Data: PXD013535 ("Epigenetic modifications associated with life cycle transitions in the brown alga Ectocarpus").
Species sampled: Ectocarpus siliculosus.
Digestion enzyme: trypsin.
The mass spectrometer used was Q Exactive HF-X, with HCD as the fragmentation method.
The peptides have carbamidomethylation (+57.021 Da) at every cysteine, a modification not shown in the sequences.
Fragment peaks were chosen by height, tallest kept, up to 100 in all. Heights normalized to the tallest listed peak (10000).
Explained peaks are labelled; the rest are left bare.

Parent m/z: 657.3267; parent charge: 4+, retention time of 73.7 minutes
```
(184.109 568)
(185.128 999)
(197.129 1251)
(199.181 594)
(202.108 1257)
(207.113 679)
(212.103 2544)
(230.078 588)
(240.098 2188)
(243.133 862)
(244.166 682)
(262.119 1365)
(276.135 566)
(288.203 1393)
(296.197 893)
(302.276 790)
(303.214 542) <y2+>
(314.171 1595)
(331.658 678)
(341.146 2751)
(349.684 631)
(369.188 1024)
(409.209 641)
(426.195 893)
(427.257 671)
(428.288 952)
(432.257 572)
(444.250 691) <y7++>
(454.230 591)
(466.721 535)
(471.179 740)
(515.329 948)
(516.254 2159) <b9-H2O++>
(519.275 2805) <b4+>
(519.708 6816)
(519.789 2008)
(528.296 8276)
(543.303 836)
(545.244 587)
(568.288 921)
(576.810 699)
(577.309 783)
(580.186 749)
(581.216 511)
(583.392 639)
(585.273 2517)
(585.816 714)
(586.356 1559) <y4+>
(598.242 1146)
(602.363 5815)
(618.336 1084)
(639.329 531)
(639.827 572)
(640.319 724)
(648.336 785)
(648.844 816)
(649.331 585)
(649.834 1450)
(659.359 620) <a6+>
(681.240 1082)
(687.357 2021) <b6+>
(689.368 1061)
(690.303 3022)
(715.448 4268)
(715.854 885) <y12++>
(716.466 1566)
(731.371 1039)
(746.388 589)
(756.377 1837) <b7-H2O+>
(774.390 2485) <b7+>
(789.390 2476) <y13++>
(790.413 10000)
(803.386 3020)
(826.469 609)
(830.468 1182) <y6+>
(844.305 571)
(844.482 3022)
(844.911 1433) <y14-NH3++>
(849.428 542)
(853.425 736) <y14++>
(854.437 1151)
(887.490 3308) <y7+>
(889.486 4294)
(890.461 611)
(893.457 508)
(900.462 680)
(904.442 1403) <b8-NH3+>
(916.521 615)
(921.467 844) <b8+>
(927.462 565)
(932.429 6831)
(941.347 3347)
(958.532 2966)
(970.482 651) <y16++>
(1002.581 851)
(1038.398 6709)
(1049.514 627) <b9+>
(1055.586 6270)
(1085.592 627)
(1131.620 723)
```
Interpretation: RFNTPASFQFEDEGIGPFPWKR
Chance of being right: 90%
Modified residues: none | Elemental formula: C123H172N32O33 | Calculated monoisotopic mass: 2625.2765 Da | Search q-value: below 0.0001 | From protein: Uncharacterized protein (Esi_0341_0017, D7FYC5) | Order not fixed by the main ion series: R1-T4, P5-A6, E11-I15, P17-F18, P19-W20, K21-R22